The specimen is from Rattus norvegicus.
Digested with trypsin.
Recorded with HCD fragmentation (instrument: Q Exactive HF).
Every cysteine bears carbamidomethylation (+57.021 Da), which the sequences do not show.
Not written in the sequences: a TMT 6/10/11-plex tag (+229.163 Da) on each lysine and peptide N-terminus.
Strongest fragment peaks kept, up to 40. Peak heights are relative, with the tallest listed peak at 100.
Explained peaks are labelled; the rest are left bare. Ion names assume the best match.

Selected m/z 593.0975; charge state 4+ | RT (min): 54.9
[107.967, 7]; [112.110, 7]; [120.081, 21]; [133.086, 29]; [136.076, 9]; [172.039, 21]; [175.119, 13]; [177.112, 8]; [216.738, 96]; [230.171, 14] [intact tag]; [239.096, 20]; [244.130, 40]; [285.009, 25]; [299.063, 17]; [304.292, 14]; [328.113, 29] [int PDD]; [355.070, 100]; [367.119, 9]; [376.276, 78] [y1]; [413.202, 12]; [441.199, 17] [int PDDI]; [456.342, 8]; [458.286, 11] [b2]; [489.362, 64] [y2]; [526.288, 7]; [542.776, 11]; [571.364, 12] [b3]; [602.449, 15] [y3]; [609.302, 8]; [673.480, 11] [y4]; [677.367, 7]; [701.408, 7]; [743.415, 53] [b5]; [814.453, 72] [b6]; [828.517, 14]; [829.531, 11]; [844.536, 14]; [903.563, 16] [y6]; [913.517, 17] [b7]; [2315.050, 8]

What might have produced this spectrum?
1. EVLGDAVPDDILTEAILK - 0.99

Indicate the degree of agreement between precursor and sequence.
By calculation the m/z is 593.0949, which means an error of +4.3 ppm.